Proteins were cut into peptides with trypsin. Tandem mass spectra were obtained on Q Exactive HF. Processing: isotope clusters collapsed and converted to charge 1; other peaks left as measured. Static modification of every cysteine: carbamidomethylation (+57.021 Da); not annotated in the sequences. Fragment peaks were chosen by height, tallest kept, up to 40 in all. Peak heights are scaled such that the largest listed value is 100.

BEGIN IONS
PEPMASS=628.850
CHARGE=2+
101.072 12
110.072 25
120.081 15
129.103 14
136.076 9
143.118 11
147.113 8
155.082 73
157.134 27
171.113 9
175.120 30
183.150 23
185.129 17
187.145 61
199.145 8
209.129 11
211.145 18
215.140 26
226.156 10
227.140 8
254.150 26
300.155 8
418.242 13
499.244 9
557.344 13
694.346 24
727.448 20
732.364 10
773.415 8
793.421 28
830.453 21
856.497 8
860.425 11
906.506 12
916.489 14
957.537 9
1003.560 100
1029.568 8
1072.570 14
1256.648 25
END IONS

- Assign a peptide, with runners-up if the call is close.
  1. PGVPIVYQVER, good

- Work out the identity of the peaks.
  [(101.07, "immonium Q"), (136.08, "immonium Y"), (155.08, "b2"), (175.12, "y1"), (226.16, "a3"), (254.15, "b3"), (694.35, "y5"), (793.42, "y6"), (906.51, "y7"), (1003.56, "y8")]

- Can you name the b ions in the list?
  b2 and b3.

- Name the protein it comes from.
  Acyl-CoA thioesterase 2 (tesB1, A0ABY3YVN0), residues 70 to 80.

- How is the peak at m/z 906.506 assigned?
  The peak at m/z 906.506 is assigned to y7, which represents the last 7 residues (IVYQVER), charge 1+.

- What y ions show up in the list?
  y1, y5, y6, y7 and y8.